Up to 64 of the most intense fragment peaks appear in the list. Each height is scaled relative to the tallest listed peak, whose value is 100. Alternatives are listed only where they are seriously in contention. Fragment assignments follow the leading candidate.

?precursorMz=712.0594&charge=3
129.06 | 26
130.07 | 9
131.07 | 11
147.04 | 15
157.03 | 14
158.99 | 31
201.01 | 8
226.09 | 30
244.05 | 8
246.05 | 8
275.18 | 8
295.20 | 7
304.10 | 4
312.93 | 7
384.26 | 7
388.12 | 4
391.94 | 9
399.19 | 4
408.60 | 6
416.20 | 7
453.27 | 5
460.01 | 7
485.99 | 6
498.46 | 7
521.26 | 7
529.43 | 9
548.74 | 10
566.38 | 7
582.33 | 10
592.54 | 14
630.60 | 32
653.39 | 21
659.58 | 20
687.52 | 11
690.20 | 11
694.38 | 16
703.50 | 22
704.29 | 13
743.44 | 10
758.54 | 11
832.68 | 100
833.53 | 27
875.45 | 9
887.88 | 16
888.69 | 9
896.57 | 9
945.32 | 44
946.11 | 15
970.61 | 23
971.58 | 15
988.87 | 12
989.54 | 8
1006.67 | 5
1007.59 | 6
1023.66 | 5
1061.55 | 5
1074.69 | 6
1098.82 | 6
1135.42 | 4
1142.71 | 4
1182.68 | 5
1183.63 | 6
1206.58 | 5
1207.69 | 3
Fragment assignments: y1 at 147.04, y2 at 275.18, y7 at 758.54, y9 at 970.61, y9++ at 485.99, y10 at 1098.82, y15++ at 832.68, y16++ at 896.57, y17++ at 945.32, y17+++ at 630.60, y18++ at 988.87, y18+++ at 659.58, b2 at 158.99, b3 at 246.05, y1-H2O at 129.06, a2 at 131.07, y9 M+1 at 971.58
Peptide matches:
- SASPQPAFHLKPDTPVSVKK: 0.99
Chemical formula: C97H156N26O28 | Theoretical neutral mass: 2133.1582 Da | Precursor error: -0.9 ppm | Share of listed intensity explained: 46% | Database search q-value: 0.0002 | Protein match: Protocadherin 9 (Pcdh9, F8VPK8) | Protein positions: 941-960 | Measured neutral mass: 2133.156 Da

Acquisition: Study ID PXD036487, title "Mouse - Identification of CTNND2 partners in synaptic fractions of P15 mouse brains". The specimen is from Mus musculus. Sample conditions: strain: Swiss; material: brain synaptic membrane fraction; time: postnatal day 15. Protein cleavage by trypsin. Instrument: Orbitrap Fusion (fragmentation by HCD). The fragment scans are low resolution (about ±0.5 m/z).